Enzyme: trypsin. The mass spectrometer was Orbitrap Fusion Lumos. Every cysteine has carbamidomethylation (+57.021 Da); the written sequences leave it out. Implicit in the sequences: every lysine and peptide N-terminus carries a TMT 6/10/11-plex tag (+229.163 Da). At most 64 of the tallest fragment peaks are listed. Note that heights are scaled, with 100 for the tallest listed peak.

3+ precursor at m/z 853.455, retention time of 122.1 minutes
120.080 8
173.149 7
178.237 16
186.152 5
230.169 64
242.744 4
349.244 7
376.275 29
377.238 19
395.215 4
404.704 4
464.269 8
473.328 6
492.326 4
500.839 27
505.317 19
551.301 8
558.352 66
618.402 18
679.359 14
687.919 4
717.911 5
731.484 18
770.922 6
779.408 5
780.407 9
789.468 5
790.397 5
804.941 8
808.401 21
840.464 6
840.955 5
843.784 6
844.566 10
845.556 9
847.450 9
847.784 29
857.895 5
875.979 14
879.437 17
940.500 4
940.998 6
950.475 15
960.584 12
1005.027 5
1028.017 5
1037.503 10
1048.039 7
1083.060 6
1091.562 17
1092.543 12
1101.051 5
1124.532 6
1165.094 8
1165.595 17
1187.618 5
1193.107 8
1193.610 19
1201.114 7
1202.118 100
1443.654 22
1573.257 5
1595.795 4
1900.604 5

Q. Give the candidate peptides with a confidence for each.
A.
#1 FSSQEAASSFGDDRLLIEK - firm, 99%

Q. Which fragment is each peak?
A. y1 376.275, y2 505.317, y3 618.402, y4 731.484, y5 844.566, y6++ 500.839, y7++ 558.352, y10++ 717.911, y12++ 804.941, y13++ 840.464, y14++ 875.979, y15++ 940.500, y17++ 1048.039, y18++ 1091.562, b1 377.238, b2 464.269, b3 551.301, b4 679.359, b5 808.401, b6 879.437, b7 950.475, b8 1037.503, b9 1124.532, b12 1443.654, b14++ 857.895, y6-NH3++ 492.326, b5-H2O 790.397, a1 349.244, a5 780.407, p-H2O+++ 847.450, p-NH3+++ 847.784, imm F 120.080, tag ion 230.169, y15++ isotope 940.998

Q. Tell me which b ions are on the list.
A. b1, b2, b3, b4, b5, b6, b7, b8, b9, b12 and b14.

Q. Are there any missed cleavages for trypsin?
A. 1 found, after R14.

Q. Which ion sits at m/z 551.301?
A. The annotation at m/z 551.301 is b3, which stands for the first 3 residues (FSS), charge 1+.